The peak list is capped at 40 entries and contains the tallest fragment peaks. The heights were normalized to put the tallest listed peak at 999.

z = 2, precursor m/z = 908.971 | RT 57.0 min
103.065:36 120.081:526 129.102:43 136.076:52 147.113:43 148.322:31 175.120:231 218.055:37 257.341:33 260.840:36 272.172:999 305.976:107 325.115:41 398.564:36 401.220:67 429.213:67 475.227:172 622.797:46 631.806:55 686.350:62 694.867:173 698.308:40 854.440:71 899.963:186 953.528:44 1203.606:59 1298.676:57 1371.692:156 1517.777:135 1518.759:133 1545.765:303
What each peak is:
ion	m/z
y1	175.120
y2	272.172
y3	401.220
y12++	694.867
b4	429.213
b14	1545.765
y7-NH3	854.440
y8-NH3	953.528
y10-NH3	1203.606
y12-NH3	1371.692
y12-NH3++	686.350
y13-H2O	1517.777
y13-NH3	1518.759
p-H2O++	899.963
immonium F	120.081
immonium Y	136.076
Call: Q(-nh3)GIFPASYVQVSREPR (low); alternatively QGIFPASYVQ(-nh3)VSREPR (very low)
Observed mass: 1815.927 Da

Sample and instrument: The biological source of the sample is Homo sapiens. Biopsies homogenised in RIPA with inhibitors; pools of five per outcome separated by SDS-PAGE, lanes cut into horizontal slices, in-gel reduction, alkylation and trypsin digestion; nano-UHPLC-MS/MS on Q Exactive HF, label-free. Conditions of this sample: run type: fraction series; material: kidney cortex biopsy, pooled; fraction: gel slice 15. Protease: trypsin. MS/MS acquired on Q Exactive HF.